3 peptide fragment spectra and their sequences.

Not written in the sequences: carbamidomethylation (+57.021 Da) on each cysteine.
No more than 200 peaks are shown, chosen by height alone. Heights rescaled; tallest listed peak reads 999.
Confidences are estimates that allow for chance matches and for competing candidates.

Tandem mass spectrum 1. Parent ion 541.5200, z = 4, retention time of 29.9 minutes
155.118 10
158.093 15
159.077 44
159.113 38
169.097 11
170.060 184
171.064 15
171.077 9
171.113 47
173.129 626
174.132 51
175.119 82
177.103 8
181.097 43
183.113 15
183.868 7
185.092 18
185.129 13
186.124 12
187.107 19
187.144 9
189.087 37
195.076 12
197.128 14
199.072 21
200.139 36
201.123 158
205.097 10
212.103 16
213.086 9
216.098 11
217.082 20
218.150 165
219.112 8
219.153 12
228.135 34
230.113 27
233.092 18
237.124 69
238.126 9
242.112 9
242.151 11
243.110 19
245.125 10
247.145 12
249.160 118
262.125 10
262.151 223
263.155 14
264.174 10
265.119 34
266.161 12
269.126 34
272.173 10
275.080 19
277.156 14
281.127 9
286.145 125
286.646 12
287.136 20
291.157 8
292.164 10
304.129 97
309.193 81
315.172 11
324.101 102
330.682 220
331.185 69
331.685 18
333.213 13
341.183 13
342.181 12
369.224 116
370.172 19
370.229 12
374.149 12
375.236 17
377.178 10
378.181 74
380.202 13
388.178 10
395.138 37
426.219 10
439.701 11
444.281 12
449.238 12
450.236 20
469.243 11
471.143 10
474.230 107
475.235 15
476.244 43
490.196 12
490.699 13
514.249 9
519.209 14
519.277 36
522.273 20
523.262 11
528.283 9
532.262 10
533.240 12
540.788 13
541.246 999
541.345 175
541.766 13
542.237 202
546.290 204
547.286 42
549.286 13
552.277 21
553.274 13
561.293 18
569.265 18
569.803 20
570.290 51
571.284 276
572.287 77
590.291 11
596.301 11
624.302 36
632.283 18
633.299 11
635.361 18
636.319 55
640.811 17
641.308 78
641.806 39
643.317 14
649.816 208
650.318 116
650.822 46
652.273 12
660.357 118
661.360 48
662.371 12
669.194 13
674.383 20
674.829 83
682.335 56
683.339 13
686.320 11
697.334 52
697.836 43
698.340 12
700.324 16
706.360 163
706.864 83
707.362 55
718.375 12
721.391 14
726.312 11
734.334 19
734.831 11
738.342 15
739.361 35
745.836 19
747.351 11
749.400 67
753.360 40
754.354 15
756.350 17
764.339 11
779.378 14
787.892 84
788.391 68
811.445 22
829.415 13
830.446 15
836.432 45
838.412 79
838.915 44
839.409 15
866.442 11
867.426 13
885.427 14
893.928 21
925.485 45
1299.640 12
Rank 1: SLGTQTYICNVNHKPSNTK at M+1
Estimated confidence: 85%
Alternative assignments: SLGTQ(+0.98)TYICNVNHKPSNTK - 5%
Either deamidation, or the instrument picked a heavier isotope.
Peak labels (first sequence):
* 449.238 = y4
* 546.290 = y5
* 674.383 = y6
* 811.445 = y7
* 925.485 = y8
* 569.803 = y10 2+
* 380.202 = y10 3+
* 649.816 = y11 2+
* 706.360 = y12 2+
* 787.892 = y13 2+
* 838.412 = y14 2+
* 201.123 = b2
* 528.283 = y5-H2O
* 561.293 = y10-NH3 2+
* 640.811 = y11-H2O 2+
* 641.308 = y11-NH3 2+
* 779.378 = y13-NH3 2+
* 829.415 = y14-H2O 2+
* 893.928 = y15-NH3 2+
* 183.113 = b2-H2O
* 341.183 = b4-H2O
* 469.243 = b5-H2O
* 570.290 = b6-H2O
* 734.334 = b7-NH3
* 173.129 = a2
* 269.126 = int. GTQ-H2O
* 287.136 = int. GTQ
* 374.149 = int. CNV
* 174.132 = a2 iso1
* 641.806 = y11-NH3 2+ iso1
* 650.318 = y11 2+ iso1
* 650.822 = y11 2+ iso2
* 706.864 = y12 2+ iso1
* 707.362 = y12 2+ iso2
* 788.391 = y13 2+ iso1
* 838.915 = y14 2+ iso1

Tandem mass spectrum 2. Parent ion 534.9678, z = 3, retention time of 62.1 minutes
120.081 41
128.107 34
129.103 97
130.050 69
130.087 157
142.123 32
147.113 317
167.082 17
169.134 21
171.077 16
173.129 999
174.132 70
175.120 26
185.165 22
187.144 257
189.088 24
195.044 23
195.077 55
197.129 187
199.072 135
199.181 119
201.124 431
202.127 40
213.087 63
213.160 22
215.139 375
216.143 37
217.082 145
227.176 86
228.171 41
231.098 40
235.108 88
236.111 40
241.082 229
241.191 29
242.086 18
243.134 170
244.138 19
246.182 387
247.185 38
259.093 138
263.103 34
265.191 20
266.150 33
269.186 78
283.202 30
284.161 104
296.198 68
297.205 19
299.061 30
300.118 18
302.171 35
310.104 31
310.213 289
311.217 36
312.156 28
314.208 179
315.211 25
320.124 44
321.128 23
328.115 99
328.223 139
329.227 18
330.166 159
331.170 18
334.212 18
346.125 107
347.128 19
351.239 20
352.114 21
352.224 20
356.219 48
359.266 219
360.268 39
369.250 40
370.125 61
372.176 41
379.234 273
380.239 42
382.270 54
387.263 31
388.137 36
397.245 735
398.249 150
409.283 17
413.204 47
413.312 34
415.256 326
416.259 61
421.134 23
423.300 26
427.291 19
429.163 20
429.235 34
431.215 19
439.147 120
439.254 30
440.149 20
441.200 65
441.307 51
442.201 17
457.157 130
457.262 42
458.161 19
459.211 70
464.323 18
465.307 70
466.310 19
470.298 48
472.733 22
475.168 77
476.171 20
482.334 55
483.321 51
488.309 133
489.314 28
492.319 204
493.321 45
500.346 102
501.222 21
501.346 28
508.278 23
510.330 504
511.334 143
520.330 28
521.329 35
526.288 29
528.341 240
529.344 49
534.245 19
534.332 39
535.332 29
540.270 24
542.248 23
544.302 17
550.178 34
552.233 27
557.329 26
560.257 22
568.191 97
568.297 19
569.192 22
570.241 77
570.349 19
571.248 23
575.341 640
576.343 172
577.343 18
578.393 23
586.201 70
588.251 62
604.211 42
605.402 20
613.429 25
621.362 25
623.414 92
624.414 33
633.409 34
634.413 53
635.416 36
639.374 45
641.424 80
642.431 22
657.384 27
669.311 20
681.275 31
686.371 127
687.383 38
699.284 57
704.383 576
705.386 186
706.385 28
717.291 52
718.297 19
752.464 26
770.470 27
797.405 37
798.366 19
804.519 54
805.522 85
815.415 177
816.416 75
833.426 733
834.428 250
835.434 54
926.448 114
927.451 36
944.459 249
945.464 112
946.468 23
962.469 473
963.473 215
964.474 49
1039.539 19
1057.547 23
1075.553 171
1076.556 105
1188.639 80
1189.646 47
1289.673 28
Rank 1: SLITLLEEESEIVK
Estimated confidence: 99%
Peak labels:
* 147.113 = y1
* 246.182 = y2
* 359.266 = y3
* 488.309 = y4
* 575.341 = y5
* 704.383 = y6
* 833.426 = y7
* 962.469 = y8
* 1075.553 = y9
* 1188.639 = y10
* 201.124 = b2
* 314.208 = b3
* 415.256 = b4
* 528.341 = b5
* 641.424 = b6
* 770.470 = b7
* 129.103 = y1-H2O
* 130.087 = y1-NH3
* 228.171 = y2-H2O
* 470.298 = y4-H2O
* 557.329 = y5-H2O
* 686.371 = y6-H2O
* 815.415 = y7-H2O
* 944.459 = y8-H2O
* 472.733 = y8-H2O 2+
* 1057.547 = y9-H2O
* 296.198 = b3-H2O
* 397.245 = b4-H2O
* 510.330 = b5-H2O
* 623.414 = b6-H2O
* 752.464 = b7-H2O
* 173.129 = a2
* 387.263 = a4
* 500.346 = a5
* 613.429 = a6
* 185.165 = int. IV-CO
* 187.144 = int. IT-CO
* 189.088 = int. ES-CO
* 197.129 = int. IT-H2O
* 199.072 = int. ES-H2O
* 199.181 = int. LI-CO
* 213.160 = int. IV
* 215.139 = int. IT
* 217.082 = int. ES
* 227.176 = int. LI
* 231.098 = int. EE-CO
* 241.082 = int. EE-H2O
* 243.134 = int. LE
* 259.093 = int. EE
* 310.213 = int. LIT-H2O
* 312.156 = int. SEI-H2O
* 328.115 = int. EES-H2O
* 328.223 = int. LIT
* 330.166 = int. SEI
* 346.125 = int. EES
* 356.219 = int. LLE
* 370.125 = int. EEE-H2O
* 372.176 = int. LEE
* 388.137 = int. EEE
* 429.235 = int. SEIV
* 441.307 = int. LITL
* 459.211 = int. ESEI
* 475.168 = int. EEES
* 501.222 = int. LEEE
* 174.132 = a2 iso1
* 202.127 = b2 iso1
* 216.143 = int. IT iso1
* 242.086 = int. EE-H2O iso1
* 244.138 = int. LE iso1
* 247.185 = y2 iso1
* 311.217 = int. LIT-H2O iso1
* 315.211 = b3 iso1
* 329.227 = int. LIT iso1
* 331.170 = int. SEI iso1
* 347.128 = int. EES iso1
* 360.268 = y3 iso1
* 398.249 = b4-H2O iso1
* 416.259 = b4 iso1
* 476.171 = int. EEES iso1
* 489.314 = y4 iso1
* 501.346 = a5 iso1
* 511.334 = b5-H2O iso1
* 529.344 = b5 iso1
* 576.343 = y5 iso1
* 577.343 = y5 iso2
* 624.414 = b6-H2O iso1
* 642.431 = b6 iso1
* 705.386 = y6 iso1
* 706.385 = y6 iso2
* 816.416 = y7-H2O iso1
* 834.428 = y7 iso1
* 835.434 = y7 iso2
* 945.464 = y8-H2O iso1
* 946.468 = y8-H2O iso2
* 963.473 = y8 iso1
* 964.474 = y8 iso2
* 1076.556 = y9 iso1
* 1189.646 = y10 iso1

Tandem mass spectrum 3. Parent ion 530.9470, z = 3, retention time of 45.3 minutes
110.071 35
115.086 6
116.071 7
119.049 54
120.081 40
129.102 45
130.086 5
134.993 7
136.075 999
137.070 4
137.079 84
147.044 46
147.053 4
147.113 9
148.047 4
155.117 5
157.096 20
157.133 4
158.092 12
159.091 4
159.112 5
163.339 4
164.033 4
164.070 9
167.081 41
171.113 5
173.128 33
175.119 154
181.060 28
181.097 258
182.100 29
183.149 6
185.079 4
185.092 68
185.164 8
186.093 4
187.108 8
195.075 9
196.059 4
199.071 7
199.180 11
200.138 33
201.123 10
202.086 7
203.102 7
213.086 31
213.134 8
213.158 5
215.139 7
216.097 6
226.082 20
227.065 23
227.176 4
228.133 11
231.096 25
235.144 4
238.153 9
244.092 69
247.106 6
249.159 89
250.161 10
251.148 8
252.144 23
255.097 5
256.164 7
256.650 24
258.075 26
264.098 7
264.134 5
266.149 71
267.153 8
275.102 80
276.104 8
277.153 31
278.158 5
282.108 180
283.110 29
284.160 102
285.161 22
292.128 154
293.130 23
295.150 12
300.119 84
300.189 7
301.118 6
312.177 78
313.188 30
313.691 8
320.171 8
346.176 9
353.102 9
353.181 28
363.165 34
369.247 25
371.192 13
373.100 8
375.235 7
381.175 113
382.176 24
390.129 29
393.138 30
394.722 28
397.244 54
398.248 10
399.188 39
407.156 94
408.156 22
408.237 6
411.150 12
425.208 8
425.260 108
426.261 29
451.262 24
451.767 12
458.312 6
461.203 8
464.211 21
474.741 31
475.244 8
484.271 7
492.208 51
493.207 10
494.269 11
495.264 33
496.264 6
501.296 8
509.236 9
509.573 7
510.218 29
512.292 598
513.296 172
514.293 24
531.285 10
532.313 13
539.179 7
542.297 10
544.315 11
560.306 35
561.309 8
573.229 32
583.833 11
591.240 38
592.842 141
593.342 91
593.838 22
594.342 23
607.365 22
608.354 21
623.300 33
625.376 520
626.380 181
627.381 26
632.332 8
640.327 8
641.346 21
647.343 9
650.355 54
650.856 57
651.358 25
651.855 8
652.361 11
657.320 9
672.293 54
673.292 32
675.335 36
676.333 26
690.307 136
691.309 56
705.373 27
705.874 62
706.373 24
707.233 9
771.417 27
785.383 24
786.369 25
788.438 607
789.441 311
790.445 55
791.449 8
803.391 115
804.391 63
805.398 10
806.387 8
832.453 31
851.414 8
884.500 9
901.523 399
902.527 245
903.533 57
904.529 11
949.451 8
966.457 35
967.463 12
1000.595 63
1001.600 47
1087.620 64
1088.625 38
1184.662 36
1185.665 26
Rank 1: YQDPSVLYISLHR
Estimated confidence: 99%
Peak labels:
* 175.119 = y1
* 312.177 = y2
* 425.260 = y3
* 213.134 = y3 2+
* 512.292 = y4
* 256.650 = y4 2+
* 625.376 = y5
* 313.188 = y5 2+
* 788.438 = y6
* 394.722 = y6 2+
* 901.523 = y7
* 451.262 = y7 2+
* 1000.595 = y8
* 1087.620 = y9
* 544.315 = y9 2+
* 592.842 = y10 2+
* 650.355 = y11 2+
* 292.128 = b2
* 407.156 = b3
* 591.240 = b5
* 690.307 = b6
* 803.391 = b7
* 966.457 = b8
* 158.092 = y1-NH3
* 295.150 = y2-NH3
* 408.237 = y3-NH3
* 495.264 = y4-NH3
* 607.365 = y5-H2O
* 608.354 = y5-NH3
* 771.417 = y6-NH3
* 884.500 = y7-NH3
* 583.833 = y10-H2O 2+
* 641.346 = y11-H2O 2+
* 705.373 = y12-H2O 2+
* 705.874 = y12-NH3 2+
* 275.102 = b2-NH3
* 390.129 = b3-NH3
* 573.229 = b5-H2O
* 672.293 = b6-H2O
* 785.383 = b7-H2O
* 786.369 = b7-NH3
* 264.134 = a2
* 157.096 = int. PS-CO
* 159.112 = int. SV-CO
* 167.081 = int. PS-H2O
* 173.128 = int. IS-CO
* 185.092 = int. PS
* 185.164 = int. VL-CO
* 187.108 = int. SV
* 201.123 = int. IS
* 213.086 = int. DP
* 213.158 = int. VL
* 216.097 = int. QD-CO
* 244.092 = int. QD
* 249.159 = int. LY-CO
* 251.148 = int. LH
* 266.149 = int. PSV-H2O
* 277.153 = int. LY
* 282.108 = int. DPS-H2O
* 284.160 = int. PSV
* 300.119 = int. DPS
* 300.189 = int. SVL
* 397.244 = int. PSVL
* 399.188 = int. DPSV
* 560.306 = int. PSVLY
* 110.071 = imm. H
* 136.075 = imm. Y
* 137.079 = imm. Y iso1
* 186.093 = int. PS iso1
* 250.161 = int. LY-CO iso1
* 267.153 = int. PSV-H2O iso1
* 276.104 = b2-NH3 iso1
* 278.158 = int. LY iso1
* 283.110 = int. DPS-H2O iso1
* 285.161 = int. PSV iso1
* 293.130 = b2 iso1
* 313.691 = y5 2+ iso1
* 398.248 = int. PSVL iso1
* 408.156 = b3 iso1
* 426.261 = y3 iso1
* 451.767 = y7 2+ iso1
* 496.264 = y4-NH3 iso1
* 513.296 = y4 iso1
* 561.309 = int. PSVLY iso1
* 593.342 = y10 2+ iso1
* 626.380 = y5 iso1
* 627.381 = y5 iso2
* 650.856 = y11 2+ iso1
* 651.358 = y11 2+ iso2
* 651.855 = y11 2+ iso3
* 673.292 = b6-H2O iso1
* 691.309 = b6 iso1
* 706.373 = y12-NH3 2+ iso1
* 789.441 = y6 iso1
* 790.445 = y6 iso2
* 791.449 = y6 iso3
* 804.391 = b7 iso1
* 805.398 = b7 iso2
* 902.527 = y7 iso1
* 903.533 = y7 iso2
* 904.529 = y7 iso3
* 967.463 = b8 iso1
* 1001.600 = y8 iso1
* 1088.625 = y9 iso1

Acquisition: This one is from Homo sapiens. Fragmented by HCD.